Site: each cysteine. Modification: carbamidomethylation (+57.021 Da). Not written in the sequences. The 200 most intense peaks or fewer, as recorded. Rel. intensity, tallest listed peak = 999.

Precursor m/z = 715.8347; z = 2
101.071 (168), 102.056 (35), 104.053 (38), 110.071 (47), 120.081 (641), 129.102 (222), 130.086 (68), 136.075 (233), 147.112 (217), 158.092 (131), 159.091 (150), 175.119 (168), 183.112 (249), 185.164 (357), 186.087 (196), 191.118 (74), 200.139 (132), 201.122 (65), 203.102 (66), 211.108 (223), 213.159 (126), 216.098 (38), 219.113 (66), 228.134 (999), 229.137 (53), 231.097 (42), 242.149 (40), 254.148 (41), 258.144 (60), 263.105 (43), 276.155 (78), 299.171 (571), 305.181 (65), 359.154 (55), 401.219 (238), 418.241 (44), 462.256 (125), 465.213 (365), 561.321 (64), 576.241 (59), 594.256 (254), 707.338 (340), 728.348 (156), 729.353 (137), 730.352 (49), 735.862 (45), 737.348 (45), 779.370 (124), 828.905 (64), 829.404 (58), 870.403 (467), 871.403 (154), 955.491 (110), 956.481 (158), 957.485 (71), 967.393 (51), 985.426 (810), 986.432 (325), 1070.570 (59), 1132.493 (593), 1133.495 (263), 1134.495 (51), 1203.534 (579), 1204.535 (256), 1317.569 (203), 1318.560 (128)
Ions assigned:
147.112  y1+ +K
305.181  y3+ +SA
465.213  y4+ +C
594.256  y5+ +E
707.338  y6+ +L
870.403  y7+ +Y
985.426  y8+ +D
1132.493  y9+ +F
1203.534  y10+ +A
1317.569  y11+ +N
228.134  b2+ +IN
299.171  b3+ +A
129.102  y1-H2O+
130.086  y1-NH3+
201.122  y2-NH3+
576.241  y5-H2O+
211.108  b2-NH3+
200.139  a2+
158.092  internal NA-CO
186.087  internal NA
191.118  internal AF-CO
219.113  internal AF
102.056  immonium E
120.081  immonium F
136.075  immonium Y
229.137  b2+ 13C
871.403  y7+ 13C
986.432  y8+ 13C
1133.495  y9+ 13C
1134.495  y9+ 13C2
1204.535  y10+ 13C
Peptide candidates:
1. INAFDYLECSAK (99%)
Formula: C63H95N15O21S; Calculated mass: 1429.6548 Da; Error: +0.1 ppm; Explained intensity: 71%; Bonds covered: 10 of 11; Order not fixed by the main ion series: S10-A11

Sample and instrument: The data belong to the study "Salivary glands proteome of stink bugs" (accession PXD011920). Recorded for this sample: material: salivary glands (mature females); extract: soluble protein, trypsin digest. The proteins underwent trypsin digestion. Recorded on Q Exactive Plus.